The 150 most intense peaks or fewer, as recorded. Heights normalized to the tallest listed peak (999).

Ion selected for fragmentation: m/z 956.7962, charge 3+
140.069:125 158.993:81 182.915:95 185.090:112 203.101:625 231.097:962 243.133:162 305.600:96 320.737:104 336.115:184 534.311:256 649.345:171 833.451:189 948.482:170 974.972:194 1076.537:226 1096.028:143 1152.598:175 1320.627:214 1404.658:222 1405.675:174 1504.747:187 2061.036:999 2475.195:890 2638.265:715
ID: TEYGDLELCIEVVDNVQDAIDHIHK
Match probability: 0.90
Alternative assignments: none
Mods: none; Chemical formula: C124H194N32O44S; Error: +0.7 ppm; Bond coverage: 9 of 24; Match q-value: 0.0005; Source protein: Delta-1-pyrroline-5-carboxylate synthase (ALDH18A1, P54886); Location: 666-690; Organism: Homo sapiens; Order taken from the database: T1-E2, G4-E7, L8-V13, D14-V16, A19-I20, H22-K25
Ions assigned: 203.101 a2; 231.097 b2; 243.133 int LE; 336.115 int YGD; 534.311 y4; 649.345 y5; 833.451 y7; 948.482 y8; 1076.537 y9; 1404.658 y12; 2061.036 y18; 2475.195 y22; 2638.265 y23

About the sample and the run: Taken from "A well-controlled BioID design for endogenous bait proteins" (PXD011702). The sample was obtained from Homo sapiens. The study develops a BioID proximity-labelling design for endogenous p53 in which a T2A-BirA* module is knocked into the TP53 locus and a base editor converts T2A cleavage into a p53-BirA* fusion, giving isogenic control and bait populations. Endogenous-design samples are compared with forced overexpression of p53-BirA* and parental controls by label-free quantification after doxorubicin treatment, in biological triplicate. The sample: strain: HCT116; material: cells; treatment: doxorubicin and biotin; dose: doxorubicin 1 µM; biotin 50 µM; time: 24 h; medium: McCoy's 5A with dialyzed FBS; extract: streptavidin enrichment of biotinylated proteins. Enzyme: trypsin. The measurements were made on Q Exactive. Note that fragments of known charge are reported as if singly charged.